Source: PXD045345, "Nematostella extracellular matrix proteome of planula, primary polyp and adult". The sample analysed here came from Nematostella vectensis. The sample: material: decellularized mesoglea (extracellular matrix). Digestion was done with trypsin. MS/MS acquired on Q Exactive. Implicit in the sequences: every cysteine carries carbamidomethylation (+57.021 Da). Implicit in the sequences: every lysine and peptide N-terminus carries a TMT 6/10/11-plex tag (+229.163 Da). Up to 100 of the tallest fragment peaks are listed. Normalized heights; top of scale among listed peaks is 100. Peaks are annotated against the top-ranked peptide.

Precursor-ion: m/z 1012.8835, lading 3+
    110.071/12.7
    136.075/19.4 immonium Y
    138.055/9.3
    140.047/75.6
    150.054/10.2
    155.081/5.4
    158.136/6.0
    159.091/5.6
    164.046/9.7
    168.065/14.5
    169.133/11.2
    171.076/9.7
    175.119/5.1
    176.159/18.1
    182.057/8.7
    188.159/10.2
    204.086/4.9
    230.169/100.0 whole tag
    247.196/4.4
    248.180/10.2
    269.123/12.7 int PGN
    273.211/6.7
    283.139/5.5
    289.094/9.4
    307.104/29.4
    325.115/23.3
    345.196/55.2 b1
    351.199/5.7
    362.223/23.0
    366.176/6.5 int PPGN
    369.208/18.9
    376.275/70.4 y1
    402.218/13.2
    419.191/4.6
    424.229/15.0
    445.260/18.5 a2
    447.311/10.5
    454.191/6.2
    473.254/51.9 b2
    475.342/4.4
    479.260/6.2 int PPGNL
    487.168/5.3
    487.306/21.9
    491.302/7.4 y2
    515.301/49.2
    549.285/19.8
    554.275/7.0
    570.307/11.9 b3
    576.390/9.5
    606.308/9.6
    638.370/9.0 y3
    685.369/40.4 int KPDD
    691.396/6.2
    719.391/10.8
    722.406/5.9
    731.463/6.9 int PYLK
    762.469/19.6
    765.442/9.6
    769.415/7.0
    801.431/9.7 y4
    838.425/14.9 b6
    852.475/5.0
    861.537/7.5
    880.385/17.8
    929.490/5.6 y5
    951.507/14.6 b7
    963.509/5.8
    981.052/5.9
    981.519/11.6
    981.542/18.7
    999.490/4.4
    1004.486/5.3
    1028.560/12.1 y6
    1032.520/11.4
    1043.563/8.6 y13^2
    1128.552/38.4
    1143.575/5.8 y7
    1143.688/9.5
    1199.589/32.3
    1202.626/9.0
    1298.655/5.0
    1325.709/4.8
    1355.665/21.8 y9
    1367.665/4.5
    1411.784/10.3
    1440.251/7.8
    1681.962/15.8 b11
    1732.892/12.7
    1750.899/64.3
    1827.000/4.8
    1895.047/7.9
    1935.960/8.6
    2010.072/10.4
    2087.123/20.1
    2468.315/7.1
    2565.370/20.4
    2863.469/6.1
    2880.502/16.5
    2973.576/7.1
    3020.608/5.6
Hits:
1. DQPPGNLPYLKPDDVQYFDK (prob. 0.99)
Molecular formula: C132[13C]12H217N28[15N]3O40; Calculated monoisotopic mass: 3035.6213 Da; Error: +2.4 ppm; Intensity explained: 35%; Bond coverage: 13 of 19; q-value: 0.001; Specificity: one end was not made by the enzyme; Order not shown by the fragments: P4-N6, P8-K11, P12-D13